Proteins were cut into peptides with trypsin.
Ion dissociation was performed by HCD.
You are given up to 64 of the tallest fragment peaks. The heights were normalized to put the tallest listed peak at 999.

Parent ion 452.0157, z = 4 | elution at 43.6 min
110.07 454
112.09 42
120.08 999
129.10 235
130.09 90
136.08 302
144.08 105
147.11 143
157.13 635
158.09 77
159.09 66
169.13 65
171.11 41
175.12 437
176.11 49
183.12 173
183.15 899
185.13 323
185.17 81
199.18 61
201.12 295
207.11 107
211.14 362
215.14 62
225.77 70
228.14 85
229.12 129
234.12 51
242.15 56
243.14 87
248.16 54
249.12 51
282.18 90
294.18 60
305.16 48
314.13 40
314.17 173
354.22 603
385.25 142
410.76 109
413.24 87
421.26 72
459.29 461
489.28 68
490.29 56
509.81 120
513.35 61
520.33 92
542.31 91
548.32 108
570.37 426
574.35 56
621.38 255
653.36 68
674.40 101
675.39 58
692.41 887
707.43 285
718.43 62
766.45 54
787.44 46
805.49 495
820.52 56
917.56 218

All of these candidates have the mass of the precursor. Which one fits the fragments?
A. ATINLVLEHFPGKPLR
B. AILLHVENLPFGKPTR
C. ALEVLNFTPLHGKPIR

Choose C, ALEVLNFTPLHGKPIR. Matched b and y ions per candidate: 4 for A, 2 for B and 15 for C.

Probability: 99%
Fragment assignments: {"110.07": "imm(H)", "112.09": "imm(R-17)", "120.08": "imm(F)", "157.13": "a(2)", "158.09": "y(1)-17", "175.12": "y(1)", "183.15": "internal PL-28", "185.13": "b(2)", "201.12": "internal EV-28", "211.14": "internal PL", "215.14": "internal LE-28", "228.14": "internal LN", "229.12": "internal EV", "243.14": "internal LE", "249.12": "internal FT", "314.17": "b(3)", "354.22": "y(6)^2", "385.25": "y(3)", "410.76": "y(7)^2", "413.24": "b(4)", "459.29": "y(8)^2", "509.81": "y(9)^2", "513.35": "y(4)", "570.37": "y(5)", "574.35": "y(10)-18^2", "707.43": "y(6)", "787.44": "b(7)", "820.52": "y(7)", "917.56": "y(8)"}